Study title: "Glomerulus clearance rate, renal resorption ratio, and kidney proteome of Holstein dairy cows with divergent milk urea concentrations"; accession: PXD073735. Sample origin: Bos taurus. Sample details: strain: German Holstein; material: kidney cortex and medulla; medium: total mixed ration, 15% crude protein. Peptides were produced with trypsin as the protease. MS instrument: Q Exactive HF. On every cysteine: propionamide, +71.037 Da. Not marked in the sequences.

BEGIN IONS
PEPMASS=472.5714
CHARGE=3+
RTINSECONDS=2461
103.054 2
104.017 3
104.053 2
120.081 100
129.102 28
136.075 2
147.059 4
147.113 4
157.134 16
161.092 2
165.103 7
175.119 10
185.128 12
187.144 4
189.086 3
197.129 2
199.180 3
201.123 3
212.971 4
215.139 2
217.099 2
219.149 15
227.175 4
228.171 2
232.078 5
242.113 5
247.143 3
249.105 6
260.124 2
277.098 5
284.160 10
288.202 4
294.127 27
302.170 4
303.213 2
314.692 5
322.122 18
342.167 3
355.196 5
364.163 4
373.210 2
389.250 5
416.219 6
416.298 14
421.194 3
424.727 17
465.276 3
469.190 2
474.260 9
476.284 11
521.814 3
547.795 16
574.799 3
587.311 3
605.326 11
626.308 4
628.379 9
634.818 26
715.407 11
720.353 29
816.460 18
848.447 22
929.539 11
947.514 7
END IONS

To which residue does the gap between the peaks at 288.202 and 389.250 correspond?
For a gap of 101.048, the match is threonine (T), with residue mass 101.048.

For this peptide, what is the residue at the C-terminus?
Arginine, i.e. R.

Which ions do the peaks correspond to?
imm F at 120.081 | y6 at 720.353 | a2 at 294.127 | y10²⁺ at 634.818 | y7 at 848.447 | b2 at 322.122 | y7²⁺ at 424.727 | y9²⁺ at 547.795 | internal FV-CO at 219.149 | y4 at 476.284 | y5 at 605.326 | internal STL-H2O at 284.160 | y1 at 175.119 | y8²⁺ at 474.260 | y8 at 947.514 | y3 at 389.250 | internal TL-CO at 187.144 | y2 at 288.202 | internal STL at 302.170 | y10-NH3²⁺ at 626.308 | y5-H2O at 587.311 | internal ST at 189.086 | internal FV at 247.143 | internal TL at 215.139 | internal ST-CO at 161.092 | internal VK at 228.171 | internal TL-H2O at 197.129 | b3 at 469.190

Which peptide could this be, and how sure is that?
1) FCFVKDESTLR: secure, 99%
Apparently also in the isolation window: IASTILTSPDLRK/3 at m/z 472.28, with y1 at 147.113 | b2 at 185.128 | y2 at 303.213 | b4 at 373.210 | y3 at 416.298 | y5 at 628.379 | y6 at 715.407 | y7 at 816.460 | y8 at 929.539